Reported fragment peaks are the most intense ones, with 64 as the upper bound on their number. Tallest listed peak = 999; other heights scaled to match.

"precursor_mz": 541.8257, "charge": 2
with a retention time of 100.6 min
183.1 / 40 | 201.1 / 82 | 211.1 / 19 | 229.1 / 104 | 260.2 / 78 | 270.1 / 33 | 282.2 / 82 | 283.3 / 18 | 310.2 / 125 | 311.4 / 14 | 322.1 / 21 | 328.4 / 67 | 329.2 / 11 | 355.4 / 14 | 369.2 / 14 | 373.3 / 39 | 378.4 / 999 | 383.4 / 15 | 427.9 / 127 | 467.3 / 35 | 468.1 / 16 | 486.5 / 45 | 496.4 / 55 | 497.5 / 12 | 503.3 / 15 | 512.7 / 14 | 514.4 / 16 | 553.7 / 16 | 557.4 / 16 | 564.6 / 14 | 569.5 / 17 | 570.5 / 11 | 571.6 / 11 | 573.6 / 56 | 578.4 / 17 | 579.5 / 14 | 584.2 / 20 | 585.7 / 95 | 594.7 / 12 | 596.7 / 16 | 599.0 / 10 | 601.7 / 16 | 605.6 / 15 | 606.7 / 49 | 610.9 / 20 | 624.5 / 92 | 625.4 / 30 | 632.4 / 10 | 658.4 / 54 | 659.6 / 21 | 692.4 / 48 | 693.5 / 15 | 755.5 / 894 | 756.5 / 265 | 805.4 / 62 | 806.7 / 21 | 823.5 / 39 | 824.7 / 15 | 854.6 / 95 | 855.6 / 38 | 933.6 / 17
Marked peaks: [(201.1, "a_2"), (229.1, "b_2"), (260.2, "y_2"), (310.2, "b_3-H2O"), (328.4, "b_3"), (373.3, "y_3"), (378.4, "y_7^2"), (427.9, "y_8^2"), (486.5, "y_4"), (658.4, "y_6"), (659.6, "y_6 isotope"), (692.4, "b_7-H2O"), (693.5, "b_7-H2O isotope"), (755.5, "y_7"), (756.5, "y_7 isotope"), (805.4, "b_8-H2O"), (823.5, "b_8"), (824.7, "b_8 isotope"), (854.6, "y_8"), (855.6, "y_8 isotope")]
Suggested sequence: EVVPGDILKL
How sure: 99%
Other contenders: -
Modifications: none
Molecular formula: C50H87N11O15
Monoisotopic mass: 1081.6383 Da
Mass error: -1.4 ppm
Intensity explained: 76%
From protein: Plasma membrane ATPase 1 (pma1, P09627)
Position in protein: 193-202
Taxon: Schizosaccharomyces pombe
Residues the ladder does not order: E1-V2, G5-D6, K9-L10

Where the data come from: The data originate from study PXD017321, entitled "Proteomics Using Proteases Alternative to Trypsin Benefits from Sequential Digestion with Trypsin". Sample origin: Schizosaccharomyces pombe OY26. The spectra come from LTQ Orbitrap Elite, and fragmentation was by CID. Expect fragment mass errors of up to 0.5 m/z.